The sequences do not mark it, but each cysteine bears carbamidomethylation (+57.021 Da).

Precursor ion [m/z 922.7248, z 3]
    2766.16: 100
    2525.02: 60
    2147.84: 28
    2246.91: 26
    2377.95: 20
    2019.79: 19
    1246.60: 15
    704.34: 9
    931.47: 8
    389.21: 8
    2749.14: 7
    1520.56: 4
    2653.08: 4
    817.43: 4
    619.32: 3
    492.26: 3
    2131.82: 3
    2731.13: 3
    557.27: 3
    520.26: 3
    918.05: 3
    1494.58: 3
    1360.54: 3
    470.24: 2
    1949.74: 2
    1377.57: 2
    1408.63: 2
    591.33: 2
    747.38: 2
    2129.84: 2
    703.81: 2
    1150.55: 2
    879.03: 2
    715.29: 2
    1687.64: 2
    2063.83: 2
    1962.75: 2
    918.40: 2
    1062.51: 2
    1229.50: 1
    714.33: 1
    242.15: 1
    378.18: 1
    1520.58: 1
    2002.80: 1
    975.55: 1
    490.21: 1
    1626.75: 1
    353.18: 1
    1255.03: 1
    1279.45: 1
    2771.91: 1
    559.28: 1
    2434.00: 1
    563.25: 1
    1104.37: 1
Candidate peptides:
1. LQFMVQGCENMCPSMNLFSHGTR with a sodium ion in place of a proton (+21.982 Da); the site is not settled - high
Protein: Acrosomal protein SP-10 (Acrv1, P50289)
Species: Mus musculus
Ions assigned:
b2+	242.15
FMV internal	378.18
b3+	389.21
y4+	470.24
a4+	492.26
b4+	520.26
y5+	557.27
a5+	591.33
b5+	619.32
y12++	703.81
y6+	704.34
b6+	747.38
y7+	817.43
y8+	931.47
y9+	1062.51
b10+	1229.50
y11+	1246.60
b11+	1360.54
b12+	1520.58
b14-NH3+	1687.64
b16+	1949.74
y16+	1962.75
y17+	2019.79
y18-H2O+	2129.84
y18+	2147.84
y19+	2246.91
y20+	2377.95
b20+	2434.00
y21+	2525.02
y22+	2653.08
p+	2766.16

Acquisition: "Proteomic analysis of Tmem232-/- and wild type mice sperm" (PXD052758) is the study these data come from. Organism(s): Mus musculus. Experimental condition: material: sperm from caudal epididymis; time: 8 weeks old; multiplexed genotypes: Tmem232 knockout and wild type. Proteolysis: trypsin. The data come from timsTOF Pro. These are deconvoluted peaks, so an ion of higher charge, the precursor included, can appear at its 1+ m/z.